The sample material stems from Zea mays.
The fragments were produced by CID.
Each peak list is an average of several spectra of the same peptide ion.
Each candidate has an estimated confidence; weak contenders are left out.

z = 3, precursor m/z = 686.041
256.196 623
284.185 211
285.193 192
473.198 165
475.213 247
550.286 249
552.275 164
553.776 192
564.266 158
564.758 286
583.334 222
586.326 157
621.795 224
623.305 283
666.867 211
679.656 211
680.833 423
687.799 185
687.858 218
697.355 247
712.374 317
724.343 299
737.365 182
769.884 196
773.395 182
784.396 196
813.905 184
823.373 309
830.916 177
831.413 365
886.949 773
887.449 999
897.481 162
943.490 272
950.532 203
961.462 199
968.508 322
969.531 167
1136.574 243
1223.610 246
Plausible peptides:
  K[Acetyl]IIDAIHSGELLTANYQK, probability 90%
  [Acetyl]-KIIDAIHSGELLTANYQK, probability 5%
Positional isomers that this scan does not fully resolve.
PTMs: acetylation on K1 | Monoisotopic mass: 2055.1001 Da | Explained intensity: 47% | Bonds covered: 10 of 17 | Protein match: Phosphoenolpyruvate carboxykinase (ATP) (Q9SLZ0) | Residues: 577-594 | Species: Zea mays
Peaks accounted for, taking the likeliest candidate: 887.449 [y16++ M+1], 886.949 [y16++], 256.196 [a2], 680.833 [y12++], 724.343 [y6], 623.305 [y5], 943.490 [y17++], 1223.610 [y11], 1136.574 [y10], 583.334 [b5], 666.867 [b12++], 553.776 [b10++], 737.365 [y13++], 552.275 [y4]